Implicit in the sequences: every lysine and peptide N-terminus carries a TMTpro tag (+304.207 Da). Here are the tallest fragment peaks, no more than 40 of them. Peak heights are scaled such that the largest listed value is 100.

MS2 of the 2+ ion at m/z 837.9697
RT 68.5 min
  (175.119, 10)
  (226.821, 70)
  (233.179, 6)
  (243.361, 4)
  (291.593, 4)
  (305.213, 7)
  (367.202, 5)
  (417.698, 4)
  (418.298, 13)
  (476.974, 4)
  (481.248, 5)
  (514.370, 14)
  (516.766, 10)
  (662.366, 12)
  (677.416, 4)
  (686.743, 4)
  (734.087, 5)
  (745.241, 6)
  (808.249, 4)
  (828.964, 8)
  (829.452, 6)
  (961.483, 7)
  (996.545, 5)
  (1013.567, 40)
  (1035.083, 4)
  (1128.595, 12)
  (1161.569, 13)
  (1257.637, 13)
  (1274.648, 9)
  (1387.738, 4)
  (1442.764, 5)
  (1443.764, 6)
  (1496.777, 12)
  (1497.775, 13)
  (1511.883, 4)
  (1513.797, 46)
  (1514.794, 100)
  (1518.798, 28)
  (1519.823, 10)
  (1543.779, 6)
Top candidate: LEDNGQAELILR
Posterior probability: 0.99
Modifications: only the fixed ones
Precursor error: -1.5 ppm
Share of listed intensity explained: 32%
Bonds covered: 8 of 11
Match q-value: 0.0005
Neutral mass: 1673.925 Da
Fragment ions:
  (175.119, 10) <y(1)>
  (226.821, 70) <unknown>
  (233.179, 6) <unknown>
  (243.361, 4) <unknown>
  (291.593, 4) <unknown>
  (305.213, 7) <whole tag>
  (367.202, 5) <unknown>
  (417.698, 4) <unknown>
  (418.298, 13) <b(1)>
  (476.974, 4) <unknown>
  (481.248, 5) <unknown>
  (514.370, 14) <y(4)>
  (516.766, 10) <unknown>
  (662.366, 12) <b(3)>
  (677.416, 4) <unknown>
  (686.743, 4) <unknown>
  (734.087, 5) <unknown>
  (745.241, 6) <unknown>
  (808.249, 4) <unknown>
  (828.964, 8) <parent-18^2+>
  (829.452, 6) <parent-17^2+>
  (961.483, 7) <b(6)>
  (996.545, 5) <y(9)-17>
  (1013.567, 40) <y(9)>
  (1035.083, 4) <unknown>
  (1128.595, 12) <y(10)>
  (1161.569, 13) <b(8)>
  (1257.637, 13) <y(11)>
  (1274.648, 9) <b(9)>
  (1387.738, 4) <b(10)>
  (1442.764, 5) <unknown>
  (1443.764, 6) <unknown>
  (1496.777, 12) <unknown>
  (1497.775, 13) <unknown>
  (1511.883, 4) <unknown>
  (1513.797, 46) <unknown>
  (1514.794, 100) <unknown>
  (1518.798, 28) <unknown>
  (1519.823, 10) <unknown>
  (1543.779, 6) <unknown>

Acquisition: Digest: trypsin. The instrument was Orbitrap Fusion Lumos.